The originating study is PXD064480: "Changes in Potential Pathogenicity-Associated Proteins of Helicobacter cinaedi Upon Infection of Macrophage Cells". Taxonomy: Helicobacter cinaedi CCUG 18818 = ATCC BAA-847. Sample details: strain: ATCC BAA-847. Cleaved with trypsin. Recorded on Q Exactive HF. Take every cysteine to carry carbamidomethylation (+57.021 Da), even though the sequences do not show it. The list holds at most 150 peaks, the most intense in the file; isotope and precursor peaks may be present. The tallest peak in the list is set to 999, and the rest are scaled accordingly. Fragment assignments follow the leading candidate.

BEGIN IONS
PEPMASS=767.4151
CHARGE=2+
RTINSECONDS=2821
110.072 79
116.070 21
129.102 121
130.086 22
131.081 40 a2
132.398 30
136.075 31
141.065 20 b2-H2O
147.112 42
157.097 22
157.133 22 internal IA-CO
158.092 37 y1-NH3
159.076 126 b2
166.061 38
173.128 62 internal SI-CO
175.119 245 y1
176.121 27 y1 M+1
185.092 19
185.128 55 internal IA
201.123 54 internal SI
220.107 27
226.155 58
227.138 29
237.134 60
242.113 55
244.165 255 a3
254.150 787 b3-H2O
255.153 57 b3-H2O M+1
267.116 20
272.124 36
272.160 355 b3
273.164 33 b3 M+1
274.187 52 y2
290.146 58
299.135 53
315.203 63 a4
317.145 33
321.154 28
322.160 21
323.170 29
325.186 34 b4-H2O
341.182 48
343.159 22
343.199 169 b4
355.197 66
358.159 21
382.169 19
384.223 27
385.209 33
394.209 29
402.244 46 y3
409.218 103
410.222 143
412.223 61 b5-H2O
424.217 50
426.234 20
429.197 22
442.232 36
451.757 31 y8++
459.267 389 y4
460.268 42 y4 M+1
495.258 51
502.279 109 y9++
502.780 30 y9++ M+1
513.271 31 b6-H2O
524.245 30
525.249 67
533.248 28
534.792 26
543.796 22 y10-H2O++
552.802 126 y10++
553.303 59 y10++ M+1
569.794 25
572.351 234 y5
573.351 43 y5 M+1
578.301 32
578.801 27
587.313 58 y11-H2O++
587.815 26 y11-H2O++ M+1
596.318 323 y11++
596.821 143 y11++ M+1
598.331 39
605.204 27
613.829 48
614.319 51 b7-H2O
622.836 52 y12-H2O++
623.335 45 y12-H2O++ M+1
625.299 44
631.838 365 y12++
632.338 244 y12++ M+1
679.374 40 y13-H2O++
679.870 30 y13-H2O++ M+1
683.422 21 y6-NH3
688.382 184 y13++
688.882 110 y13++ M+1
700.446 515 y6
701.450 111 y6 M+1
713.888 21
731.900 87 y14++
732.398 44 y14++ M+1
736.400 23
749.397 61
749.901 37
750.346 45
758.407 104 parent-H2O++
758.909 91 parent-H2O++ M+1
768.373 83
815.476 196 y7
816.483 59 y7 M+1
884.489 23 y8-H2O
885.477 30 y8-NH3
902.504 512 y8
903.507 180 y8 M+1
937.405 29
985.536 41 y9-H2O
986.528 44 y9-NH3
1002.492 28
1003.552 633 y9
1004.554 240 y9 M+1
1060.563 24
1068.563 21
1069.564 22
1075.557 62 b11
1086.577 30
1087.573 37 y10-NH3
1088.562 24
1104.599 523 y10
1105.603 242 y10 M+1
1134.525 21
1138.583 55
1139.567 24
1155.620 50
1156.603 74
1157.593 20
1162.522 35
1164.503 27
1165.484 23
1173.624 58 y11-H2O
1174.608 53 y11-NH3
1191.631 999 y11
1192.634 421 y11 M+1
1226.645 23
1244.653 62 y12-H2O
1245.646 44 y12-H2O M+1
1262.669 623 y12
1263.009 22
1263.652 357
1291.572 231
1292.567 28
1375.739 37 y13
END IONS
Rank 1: ASIASTTSDKIGQVR - almost certain
Chemical formula: C63H112N20O24
Error: -0.1 ppm
Share of listed intensity explained: 77%
Bond coverage: 14 of 14
Taxon: Helicobacter cinaedi
Observed mass: 1532.816 Da
Residues whose order the peaks leave open: none